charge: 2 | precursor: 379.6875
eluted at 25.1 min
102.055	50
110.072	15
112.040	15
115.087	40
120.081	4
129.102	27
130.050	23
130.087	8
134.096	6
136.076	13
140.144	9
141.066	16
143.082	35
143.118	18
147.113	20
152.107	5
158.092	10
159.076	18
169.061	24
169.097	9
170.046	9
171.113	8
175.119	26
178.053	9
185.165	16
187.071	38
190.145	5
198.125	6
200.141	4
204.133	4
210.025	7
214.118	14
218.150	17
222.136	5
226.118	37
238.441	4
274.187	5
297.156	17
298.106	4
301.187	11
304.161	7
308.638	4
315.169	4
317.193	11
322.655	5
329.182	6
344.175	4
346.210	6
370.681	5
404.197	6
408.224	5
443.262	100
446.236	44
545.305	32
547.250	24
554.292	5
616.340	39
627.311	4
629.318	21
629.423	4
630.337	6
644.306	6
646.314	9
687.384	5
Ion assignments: 102.055 is a1 | 129.102 is y1-H2O | 130.050 is b1 | 130.087 is y1-NH3 | 147.113 is y1 | 159.076 is a2 | 169.061 is b2-H2O | 187.071 is b2 | 200.141 is y2-H2O | 218.150 is y2 | 222.136 is y4 2+ | 297.156 is internal PQA | 298.106 is b3-H2O | 315.169 is y6 2+ | 329.182 is y3-NH3 | 346.210 is y3 | 370.681 is p-H2O 2+ | 443.262 is y4 | 554.292 is y5-H2O | 629.318 is y6
Call: (+42.01)-SGEPQAK (0.99)
Mods: acetylation on the N-terminus; Chemical formula: C31H51N9O13; Calculated monoisotopic mass: 757.3606 Da; Precursor mass error: -0.2 ppm; Matched intensity: 41%; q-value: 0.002; Order not shown by the fragments: none
Probable co-eluting peptide: AAAVEAAR, 2+, precursor 379.71. Ions: 143.082 is b2 | 175.119 is y1 | 214.118 is b3 | 317.193 is y3 | 446.236 is y4 | 545.305 is y5 | 616.340 is y6 | 687.384 is y7

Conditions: The digest was prepared with trypsin. Acquired on Q Exactive with HCD.